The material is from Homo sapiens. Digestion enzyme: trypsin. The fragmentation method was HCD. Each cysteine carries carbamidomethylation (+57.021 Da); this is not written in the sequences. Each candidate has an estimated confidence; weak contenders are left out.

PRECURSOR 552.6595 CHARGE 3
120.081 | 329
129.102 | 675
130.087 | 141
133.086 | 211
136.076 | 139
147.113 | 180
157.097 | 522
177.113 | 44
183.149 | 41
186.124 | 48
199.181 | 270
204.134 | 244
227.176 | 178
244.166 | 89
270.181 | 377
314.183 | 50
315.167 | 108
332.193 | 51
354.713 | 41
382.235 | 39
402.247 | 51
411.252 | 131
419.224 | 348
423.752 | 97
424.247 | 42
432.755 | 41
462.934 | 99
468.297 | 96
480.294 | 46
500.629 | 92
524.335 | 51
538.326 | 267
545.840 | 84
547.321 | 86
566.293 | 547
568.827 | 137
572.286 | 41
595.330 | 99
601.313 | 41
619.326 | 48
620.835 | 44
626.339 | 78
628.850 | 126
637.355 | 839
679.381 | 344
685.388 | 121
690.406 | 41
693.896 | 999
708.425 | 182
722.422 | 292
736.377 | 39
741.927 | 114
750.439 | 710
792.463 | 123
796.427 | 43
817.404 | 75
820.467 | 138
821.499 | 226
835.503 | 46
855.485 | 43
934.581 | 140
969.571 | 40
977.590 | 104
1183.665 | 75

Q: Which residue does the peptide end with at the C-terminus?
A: Lysine (K)

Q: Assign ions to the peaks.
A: 147.113: y1 +K, 204.134: y2 +G, 332.193: y3 +Q, 419.224: y4 +S, 566.293: y5 +F, 679.381: y6 +L, 792.463: y7 +L, 568.827: y10++ +RST, 637.355: y11++ +H, 693.896: y12++ +L, 462.934: y12+++, 750.439: y13++ +L, 500.629: y13+++, 157.097: b1 +(carb)-L, 270.181: b2 +L, 382.235: b6++, 432.755: b7++ +T, 977.590: b8 +L, 545.840: b9++ +L, 130.087: y1-NH3, 186.124: y2-H2O, 314.183: y3-H2O, 315.167: y3-NH3, 685.388: y12-NH3++, 741.927: y13-NH3++, 423.752: b7-H2O++, 424.247: b7-NH3++, 480.294: b8-H2O++, 129.102: a1, 199.181: int(LL-CO), 227.176: int(LL), 120.081: immonium F

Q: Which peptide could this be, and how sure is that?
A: (carb)-LLLHRSTLLFSQGK (prob. 99%)